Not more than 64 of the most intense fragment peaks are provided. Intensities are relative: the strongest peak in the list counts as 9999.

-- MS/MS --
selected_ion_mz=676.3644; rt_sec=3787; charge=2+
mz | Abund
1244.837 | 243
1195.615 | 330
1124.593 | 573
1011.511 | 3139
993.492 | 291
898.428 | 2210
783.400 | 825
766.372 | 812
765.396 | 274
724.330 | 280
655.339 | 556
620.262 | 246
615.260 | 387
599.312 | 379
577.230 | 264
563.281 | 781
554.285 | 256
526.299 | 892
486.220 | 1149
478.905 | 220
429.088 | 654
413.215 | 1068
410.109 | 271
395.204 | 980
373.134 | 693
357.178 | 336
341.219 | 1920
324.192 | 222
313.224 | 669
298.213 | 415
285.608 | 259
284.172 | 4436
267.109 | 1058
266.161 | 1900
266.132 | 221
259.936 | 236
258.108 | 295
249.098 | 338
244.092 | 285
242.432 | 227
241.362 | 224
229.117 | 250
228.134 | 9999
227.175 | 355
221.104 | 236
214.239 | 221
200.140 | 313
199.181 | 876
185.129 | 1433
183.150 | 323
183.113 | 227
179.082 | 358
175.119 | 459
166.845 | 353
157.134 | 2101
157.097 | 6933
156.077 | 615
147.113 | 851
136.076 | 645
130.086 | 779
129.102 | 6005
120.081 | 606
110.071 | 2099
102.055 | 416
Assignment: (+43.01)-LAILDQELEHK (very strong, 99%)
Elemental formula: C59H98N16O20
Calculated monoisotopic mass: 1350.7143 Da
Mass error: -0.1 ppm
Protein match: TP53-binding protein 1 (TP53BP1, Q12888)
Taxon: Homo sapiens
Order not fixed by the main ion series: none
Fragment annotation:
m/z 102.055: imm E
m/z 110.071: imm H
m/z 129.102: a1
m/z 130.086: y1-NH3
m/z 147.113: y1
m/z 157.097: b1
m/z 157.134: AI-CO internal
m/z 185.129: AI internal
m/z 199.181: IL-CO internal
m/z 200.140: a2
m/z 227.175: IL internal
m/z 228.134: b2
m/z 229.117: LD internal
m/z 244.092: DQ internal
m/z 249.098: EH-H2O internal
m/z 258.108: QE internal
m/z 266.161: y2-H2O
m/z 267.109: EH internal
m/z 284.172: y2
m/z 298.213: AIL internal
m/z 313.224: a3
m/z 341.219: b3
m/z 357.178: LDQ internal
m/z 373.134: DQE internal
m/z 395.204: y3-H2O
m/z 413.215: y3
m/z 486.220: LDQE internal
m/z 526.299: y4
m/z 554.285: y9-NH3(2+)
m/z 655.339: y5
m/z 765.396: y6-H2O
m/z 766.372: y6-NH3
m/z 783.400: y6
m/z 898.428: y7
m/z 993.492: y8-H2O
m/z 1011.511: y8
m/z 1124.593: y9

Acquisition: The material is from Homo sapiens. Experimental condition: clinical group: histologically normal; time: adult; material: CD4+ T cells; extract: basic reversed-phase peptide fractionation; method: basic reversed-phase fractionation, LTQ Orbitrap Velos; fraction: 06. The protein sample was treated with trypsin for digestion. MS2 fragmentation method: HCD.